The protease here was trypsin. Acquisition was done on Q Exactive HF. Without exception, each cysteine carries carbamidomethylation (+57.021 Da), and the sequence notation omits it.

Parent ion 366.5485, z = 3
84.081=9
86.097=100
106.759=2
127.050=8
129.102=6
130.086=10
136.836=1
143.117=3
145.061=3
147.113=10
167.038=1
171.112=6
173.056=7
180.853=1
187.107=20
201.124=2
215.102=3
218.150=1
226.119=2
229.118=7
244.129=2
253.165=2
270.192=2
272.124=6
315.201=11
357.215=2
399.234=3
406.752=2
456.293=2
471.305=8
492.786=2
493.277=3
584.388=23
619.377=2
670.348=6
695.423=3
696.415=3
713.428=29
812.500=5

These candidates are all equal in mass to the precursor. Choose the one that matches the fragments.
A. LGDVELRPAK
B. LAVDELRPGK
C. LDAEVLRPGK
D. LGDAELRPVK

A

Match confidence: almost certain
Annotation:
147.113  y1
218.150  y2
315.201  y3
471.305  y4
584.388  y5
713.428  y6
357.215  y6++
812.500  y7
406.752  y7++
492.786  y9++
171.112  b2
129.102  y1-H2O
130.086  y1-NH3
201.124  y2-NH3
695.423  y6-H2O
696.415  y6-NH3
143.117  a2
145.061  int. GD-CO
173.056  int. GD
187.107  int. DV-CO
215.102  int. DV
229.118  int. VE
270.192  int. LR
272.124  int. GDV
399.234  int. ELR
84.081  Imm-K-NH3
86.097  Imm-L/I